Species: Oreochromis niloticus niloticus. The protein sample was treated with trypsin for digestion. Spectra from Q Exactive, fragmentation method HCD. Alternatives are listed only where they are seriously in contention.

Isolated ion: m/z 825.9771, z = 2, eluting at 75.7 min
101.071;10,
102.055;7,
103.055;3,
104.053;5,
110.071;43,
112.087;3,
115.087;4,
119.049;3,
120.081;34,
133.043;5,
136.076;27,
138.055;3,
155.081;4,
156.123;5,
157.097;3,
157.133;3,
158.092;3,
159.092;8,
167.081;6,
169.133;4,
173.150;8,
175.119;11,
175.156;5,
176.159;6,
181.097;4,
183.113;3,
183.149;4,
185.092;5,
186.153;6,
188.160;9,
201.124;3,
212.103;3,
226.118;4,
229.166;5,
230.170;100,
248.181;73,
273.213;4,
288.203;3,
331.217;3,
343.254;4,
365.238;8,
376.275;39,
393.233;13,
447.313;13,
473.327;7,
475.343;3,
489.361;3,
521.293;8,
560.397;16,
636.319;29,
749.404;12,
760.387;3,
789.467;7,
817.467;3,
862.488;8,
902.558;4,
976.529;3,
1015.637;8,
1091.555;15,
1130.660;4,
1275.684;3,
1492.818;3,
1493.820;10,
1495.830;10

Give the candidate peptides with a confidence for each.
{"(+229.16)-YQDLINDIAK(+229.16)": "99%"}

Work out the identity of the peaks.
230.170 whole tag, 376.275 y1, 636.319 b3, 136.076 immonium Y, 560.397 y3, 1091.555 b7, 447.313 y2, 393.233 b1, 749.404 b4, 101.071 immonium Q, 1015.637 y7, 365.238 a1, 521.293 b2, 862.488 b5, 789.467 y5, 902.558 y6, 1130.660 y8, 817.467 precursor-NH3²⁺, 1275.684 b9, 976.529 b6

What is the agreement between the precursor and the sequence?
The expected m/z is 825.9770, making the error +0.1 ppm.

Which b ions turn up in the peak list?
b1, b2, b3, b4, b5, b6, b7 and b9.

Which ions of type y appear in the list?
y1, y2, y3, y5, y6, y7 and y8.

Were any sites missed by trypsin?
It has none.